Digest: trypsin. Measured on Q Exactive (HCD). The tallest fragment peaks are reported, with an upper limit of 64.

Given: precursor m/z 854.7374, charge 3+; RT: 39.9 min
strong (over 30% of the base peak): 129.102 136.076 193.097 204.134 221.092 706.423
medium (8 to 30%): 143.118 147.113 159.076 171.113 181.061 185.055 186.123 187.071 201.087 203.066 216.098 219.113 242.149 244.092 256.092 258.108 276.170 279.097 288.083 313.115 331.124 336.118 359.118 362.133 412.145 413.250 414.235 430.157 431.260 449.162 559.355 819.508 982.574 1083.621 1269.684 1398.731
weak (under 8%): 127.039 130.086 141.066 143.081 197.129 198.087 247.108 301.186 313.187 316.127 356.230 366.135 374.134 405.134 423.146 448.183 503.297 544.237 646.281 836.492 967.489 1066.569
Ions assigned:
| m/z | ion |
|---|---|
| 147.113 | y1 +K |
| 204.134 | y2 +G |
| 431.260 | y4 +QV |
| 559.355 | y5 +K |
| 706.423 | y6 +F |
| 819.508 | y7 +I |
| 982.574 | y8 +Y |
| 1083.621 | y9 +T |
| 1269.684 | y11 +GE |
| 1398.731 | y12 +E |
| 221.092 | b2 +GY |
| 336.118 | b3 +D |
| 423.146 | b4 +S |
| 129.102 | y1-H2O |
| 130.086 | y1-NH3 |
| 186.123 | y2-H2O |
| 413.250 | y4-H2O |
| 414.235 | y4-NH3 |
| 646.281 | b7-H2O |
| 193.097 | a2 |
| 141.066 | internal SA-H2O |
| 143.081 | internal AA |
| 143.118 | internal GL-CO |
| 159.076 | internal SA |
| 171.113 | internal GL |
| 185.055 | internal DS-H2O |
| 187.071 | internal AD |
| 198.087 | internal SAG-H2O |
| 201.087 | internal AE |
| 203.066 | internal DS |
| 216.098 | internal SAG |
| 242.149 | internal AGL |
| 244.092 | internal ADG |
| 258.108 | internal AAD |
| 276.170 | internal FK |
| 279.097 | internal YD |
| 288.083 | internal DGD |
| 313.187 | internal AGLA |
| 331.124 | internal DSAG |
| 356.230 | internal KQV |
| 359.118 | internal ADGD |
| 503.297 | internal FKQV |
| 136.076 | immonium Y |
Best hit: GYDSAGLAADGDAEGETYIFKQVGK
Confidence in the match: almost certain
Lower-ranked matches: none
Mods: none | Explained intensity: 82% | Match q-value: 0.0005 | Stretches of unproven order: G1-Y2, A5-A13, G15-E16, Q22-V23